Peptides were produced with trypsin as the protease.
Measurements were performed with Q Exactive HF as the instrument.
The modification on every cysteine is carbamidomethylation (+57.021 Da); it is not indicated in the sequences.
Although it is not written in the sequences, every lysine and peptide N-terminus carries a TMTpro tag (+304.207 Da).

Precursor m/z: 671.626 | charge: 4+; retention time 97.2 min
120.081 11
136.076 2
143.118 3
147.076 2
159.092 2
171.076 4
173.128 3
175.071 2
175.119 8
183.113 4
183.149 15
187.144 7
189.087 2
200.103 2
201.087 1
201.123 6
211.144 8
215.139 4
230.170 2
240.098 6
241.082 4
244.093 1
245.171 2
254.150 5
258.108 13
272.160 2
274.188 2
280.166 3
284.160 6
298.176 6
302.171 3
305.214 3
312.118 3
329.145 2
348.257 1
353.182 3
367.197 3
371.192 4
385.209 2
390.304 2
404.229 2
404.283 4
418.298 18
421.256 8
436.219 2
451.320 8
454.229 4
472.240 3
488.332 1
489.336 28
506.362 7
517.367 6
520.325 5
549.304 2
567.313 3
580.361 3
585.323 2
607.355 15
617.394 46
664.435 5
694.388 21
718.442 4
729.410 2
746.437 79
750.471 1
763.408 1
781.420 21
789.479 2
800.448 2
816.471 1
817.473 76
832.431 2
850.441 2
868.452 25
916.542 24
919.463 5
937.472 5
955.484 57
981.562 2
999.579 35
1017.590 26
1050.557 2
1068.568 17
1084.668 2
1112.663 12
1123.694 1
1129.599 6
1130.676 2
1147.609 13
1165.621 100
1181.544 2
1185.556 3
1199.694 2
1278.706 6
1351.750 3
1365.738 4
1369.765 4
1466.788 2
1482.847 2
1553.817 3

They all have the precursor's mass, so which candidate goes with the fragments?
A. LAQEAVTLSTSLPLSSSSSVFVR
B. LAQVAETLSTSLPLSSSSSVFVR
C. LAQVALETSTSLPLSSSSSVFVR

The answer is LAQEAVTLSTSLPLSSSSSVFVR, option A. In terms of matched b and y ions, the counts are 23 for A, 21 for B and 19 for C.

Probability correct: 0.99
Interpreted peaks:
175.119 y(1)
274.188 y(2)
421.256 y(3)
520.325 y(4)
607.355 y(5)
694.388 y(6)
781.420 y(7)
868.452 y(8)
955.484 y(9)
1068.568 y(10)
1165.621 y(11)
1278.706 y(12)
1365.738 y(13)
1466.788 y(14)
1553.817 y(15)
418.298 b(1)
489.336 b(2)
617.394 b(3)
746.437 b(4)
817.473 b(5)
916.542 b(6)
1017.590 b(7)
1130.676 b(8)
404.229 y(3)-NH3
763.408 y(7)-H2O
850.441 y(8)-H2O
937.472 y(9)-H2O
1050.557 y(10)-H2O
1147.609 y(11)-H2O
729.410 b(4)-NH3
800.448 b(5)-NH3
999.579 b(7)-H2O
1112.663 b(8)-H2O
1199.694 b(9)-H2O
390.304 a(1)
718.442 a(4)
789.479 a(5)
147.076 int. SS-CO
171.076 int. ST-H2O
173.128 int. VT-CO
175.071 int. SS
183.113 int. VT-H2O
183.149 int. LP-CO
187.144 int. TL-CO
189.087 int. ST
200.103 int. AQ
201.087 int. EA
201.123 int. VT
211.144 int. LP
215.139 int. TL
240.098 int. QE-H2O
254.150 int. AVT-H2O
258.108 int. QE
272.160 int. AVT
280.166 int. SLP-H2O
284.160 int. TLS-H2O
298.176 int. SLP
302.171 int. TLS
329.145 int. AQE
385.209 int. PLSS
472.240 int. PLSSS
120.081 immonium F
305.214 cleaved tag